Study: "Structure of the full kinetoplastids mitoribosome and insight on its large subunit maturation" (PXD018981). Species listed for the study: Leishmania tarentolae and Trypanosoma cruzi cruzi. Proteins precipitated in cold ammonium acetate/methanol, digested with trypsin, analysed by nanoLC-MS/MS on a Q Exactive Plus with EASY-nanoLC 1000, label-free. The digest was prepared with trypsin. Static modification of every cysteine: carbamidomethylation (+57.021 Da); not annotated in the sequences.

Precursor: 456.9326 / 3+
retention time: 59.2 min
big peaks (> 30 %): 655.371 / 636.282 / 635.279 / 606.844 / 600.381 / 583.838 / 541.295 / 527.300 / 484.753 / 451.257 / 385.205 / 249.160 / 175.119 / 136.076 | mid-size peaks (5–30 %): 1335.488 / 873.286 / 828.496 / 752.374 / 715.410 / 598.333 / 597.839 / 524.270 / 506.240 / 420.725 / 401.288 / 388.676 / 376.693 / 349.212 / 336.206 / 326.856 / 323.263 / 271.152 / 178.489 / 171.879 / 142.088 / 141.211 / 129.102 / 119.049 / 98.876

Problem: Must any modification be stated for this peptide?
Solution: Nope.

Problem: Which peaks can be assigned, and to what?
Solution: 175.119 -> y1 | 271.152 -> b2 | 376.693 -> b6-17^2 | 385.205 -> b6^2 | 401.288 -> y3 | 420.725 -> b7^2 | 451.257 -> p-17^3 | 484.753 -> b8^2 | 524.270 -> b4-17 | 541.295 -> b4 | 597.839 -> b10^2 | 598.333 -> y10-17^2 | 600.381 -> y5 | 606.844 -> y10^2 | 715.410 -> y6 | 752.374 -> b6-17 | 828.496 -> y7

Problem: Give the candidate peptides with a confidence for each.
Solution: RNNRLDAQLLR [firm, 99%]

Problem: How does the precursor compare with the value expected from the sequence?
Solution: The calculated m/z equals 456.9321; accordingly, the error equals +1.0 ppm.